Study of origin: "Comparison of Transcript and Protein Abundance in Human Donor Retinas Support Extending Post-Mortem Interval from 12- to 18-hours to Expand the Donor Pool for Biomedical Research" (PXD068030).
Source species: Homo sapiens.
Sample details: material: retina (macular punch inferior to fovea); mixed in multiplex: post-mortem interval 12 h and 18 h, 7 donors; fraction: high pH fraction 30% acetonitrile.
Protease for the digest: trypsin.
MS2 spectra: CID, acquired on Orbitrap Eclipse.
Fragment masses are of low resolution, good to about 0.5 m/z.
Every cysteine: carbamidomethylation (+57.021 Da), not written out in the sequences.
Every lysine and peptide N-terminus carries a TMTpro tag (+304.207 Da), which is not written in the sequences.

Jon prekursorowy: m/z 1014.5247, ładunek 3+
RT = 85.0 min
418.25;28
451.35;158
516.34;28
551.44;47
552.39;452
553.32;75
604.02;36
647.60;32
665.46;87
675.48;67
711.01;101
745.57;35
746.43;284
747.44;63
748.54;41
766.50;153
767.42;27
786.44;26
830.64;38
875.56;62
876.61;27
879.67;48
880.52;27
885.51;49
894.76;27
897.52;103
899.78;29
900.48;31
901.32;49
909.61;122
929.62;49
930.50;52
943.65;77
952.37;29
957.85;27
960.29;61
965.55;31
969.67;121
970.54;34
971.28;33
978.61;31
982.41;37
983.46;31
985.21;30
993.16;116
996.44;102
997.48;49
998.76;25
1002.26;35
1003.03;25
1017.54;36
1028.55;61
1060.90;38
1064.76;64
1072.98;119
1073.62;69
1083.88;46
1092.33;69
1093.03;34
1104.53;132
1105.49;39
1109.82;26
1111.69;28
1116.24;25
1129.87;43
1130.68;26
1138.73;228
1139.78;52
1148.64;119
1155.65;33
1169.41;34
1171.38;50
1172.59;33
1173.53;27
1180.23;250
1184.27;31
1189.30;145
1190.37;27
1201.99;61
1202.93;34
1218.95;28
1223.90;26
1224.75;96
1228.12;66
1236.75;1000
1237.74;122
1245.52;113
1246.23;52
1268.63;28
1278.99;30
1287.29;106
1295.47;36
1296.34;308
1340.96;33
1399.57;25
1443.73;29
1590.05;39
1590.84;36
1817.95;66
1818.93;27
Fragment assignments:
ion	m/z
y1 +K	451.35
y2 +T	552.39
y3 +L	665.46
y4 +T	766.50
y5 +M	897.52
y6 +M	1028.55
y8 +PV	1224.75
y14++	969.67
y18++	1148.64
y19++ +A	1184.27
b1 +L	418.25
b3 +QE	675.48
b4 +A	746.43
b6 +PS	930.50
b7 +S	1017.54
b8 +S	1104.53
b14	1817.95
b14++	909.61
b17++ +PVM	1072.98
b18++ +M	1138.73
b19++ +T	1189.30
b20++ +L	1245.52
b21++ +T	1296.34
b19-H2O++	1180.23
b20-H2O++	1236.75
b21-H2O++	1287.29
y2 iso1	553.32
b4 iso1	747.44
y4 iso1	767.42
b8 iso1	1105.49
b14 iso1	1818.93
Best hit: LQEAPSSSPDSWNNPVMMTLTK
Certainty: very high, 99%
Theoretical neutral mass: 3040.5495 Da; Cleavages seen: 13 of 21; Neutral mass: 3040.552 Da